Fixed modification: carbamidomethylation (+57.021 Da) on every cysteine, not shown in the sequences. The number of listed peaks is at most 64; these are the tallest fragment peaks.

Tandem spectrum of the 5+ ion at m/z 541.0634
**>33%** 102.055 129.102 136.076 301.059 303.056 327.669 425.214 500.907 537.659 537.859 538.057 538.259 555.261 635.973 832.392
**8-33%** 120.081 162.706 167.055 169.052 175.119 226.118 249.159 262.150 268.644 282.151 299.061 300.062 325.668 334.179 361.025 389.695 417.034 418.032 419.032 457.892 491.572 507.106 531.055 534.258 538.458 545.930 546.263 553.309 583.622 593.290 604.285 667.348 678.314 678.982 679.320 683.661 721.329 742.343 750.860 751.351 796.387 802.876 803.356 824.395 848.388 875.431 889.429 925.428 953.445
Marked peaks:
mz,ion
175.12,y1
262.15,y2
425.21,y3
553.31,y4
667.35,y5
334.18,y5^2
796.39,y6
925.43,y7
327.67,b5^2
457.89,b11^3
750.86,b12^2
500.91,b12^3
832.39,b13^2
555.26,b13^3
953.45,b15^2
635.97,b15^3
678.98,b16^3
268.64,y4-NH3^2
325.67,y5-NH3^2
389.70,y6-H2O^2
604.29,b10-NH3^2
742.34,b12-NH3^2
537.66,parent-NH3^5
102.06,immonium E
120.08,immonium F
136.08,immonium Y
537.86,parent-NH3^5 iso1
538.06,parent-NH3^5 iso2
538.26,parent-NH3^5 iso3
679.32,b16^3 iso1
Candidates:
* RPREDHGRGYFEYIEENKYSR (99%)
Modifications: none | Calculated mass: 2700.2793 Da | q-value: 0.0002 | Protein match: Heterogeneous nuclear ribonucleoprotein U (HNRNPU, Q00839) | Taxon: Homo sapiens

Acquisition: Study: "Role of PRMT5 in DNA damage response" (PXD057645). The sample is from Homo sapiens. Proteins were digested with trypsin. Measured on Orbitrap Exploris 240 (HCD).